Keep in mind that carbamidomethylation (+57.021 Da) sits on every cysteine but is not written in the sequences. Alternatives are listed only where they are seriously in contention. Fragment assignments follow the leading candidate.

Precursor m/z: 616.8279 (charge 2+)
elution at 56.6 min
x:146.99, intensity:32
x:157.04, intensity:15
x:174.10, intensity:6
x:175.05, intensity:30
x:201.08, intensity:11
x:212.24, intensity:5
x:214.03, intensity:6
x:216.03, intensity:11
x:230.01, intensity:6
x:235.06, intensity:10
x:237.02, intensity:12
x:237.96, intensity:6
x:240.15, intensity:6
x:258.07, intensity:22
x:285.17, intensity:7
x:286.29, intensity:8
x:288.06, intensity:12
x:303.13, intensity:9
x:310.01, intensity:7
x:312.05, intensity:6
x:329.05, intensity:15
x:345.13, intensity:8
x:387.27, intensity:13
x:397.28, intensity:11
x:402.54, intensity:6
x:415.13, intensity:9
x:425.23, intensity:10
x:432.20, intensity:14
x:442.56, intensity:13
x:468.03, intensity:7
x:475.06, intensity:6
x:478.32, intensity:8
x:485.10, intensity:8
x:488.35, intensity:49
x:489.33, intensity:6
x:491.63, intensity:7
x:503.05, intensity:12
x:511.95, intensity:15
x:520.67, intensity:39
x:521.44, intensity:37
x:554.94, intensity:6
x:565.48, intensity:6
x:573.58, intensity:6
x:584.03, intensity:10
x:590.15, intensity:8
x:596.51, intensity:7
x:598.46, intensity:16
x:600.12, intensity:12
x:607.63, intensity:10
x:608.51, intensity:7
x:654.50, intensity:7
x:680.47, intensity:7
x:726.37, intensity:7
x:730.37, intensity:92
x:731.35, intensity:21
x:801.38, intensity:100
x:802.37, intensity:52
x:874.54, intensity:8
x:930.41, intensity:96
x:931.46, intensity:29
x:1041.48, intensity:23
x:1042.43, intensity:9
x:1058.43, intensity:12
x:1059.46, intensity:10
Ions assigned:
  288.06 y2 +LR
  387.27 y3 +V
  488.35 y4 +T
  730.37 y6 +IE
  801.38 y7 +A
  930.41 y8 +E
  303.13 b3 +SSQ
  432.20 b4 +E
  503.05 b5 +A
  285.17 b3-H2O
  415.13 b4-NH3
  485.10 b5-H2O
  146.99 a2
  475.06 a5
  157.04 b2-H2O or y1-H2O
  175.05 y1 or b2
  1041.48 b10-NH3 or y9-NH3
  1058.43 y9 or b10
  607.63 parent-H2O(2+)
  489.33 y4 13C
  731.35 y6 13C
  802.37 y7 13C
  931.46 y8 13C
Assignment: SSQEAIETVLR
Match confidence: near certain
PTMs: none; Elemental formula: C51H89N15O20; Calculated monoisotopic mass: 1231.6408 Da; Mass error: +0.3 ppm; Matched intensity: 61%; Bonds covered: 6 of 10; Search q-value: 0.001; From protein: Transcription termination factor Rho (rho, D6GTU2); Organism: Filifactor alocis

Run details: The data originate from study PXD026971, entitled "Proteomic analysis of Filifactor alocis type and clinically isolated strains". In terms of species, the sample is from Filifactor alocis. Sample conditions: material: cells; medium: fastidious anaerobe agar; time: 3 days; extract: tryptic digest (PreOmics iST). Enzymatic digestion was performed using trypsin. The measurements used Orbitrap Fusion as the mass spectrometer and HCD for fragmentation. The fragment scans are low resolution (about ±0.5 m/z).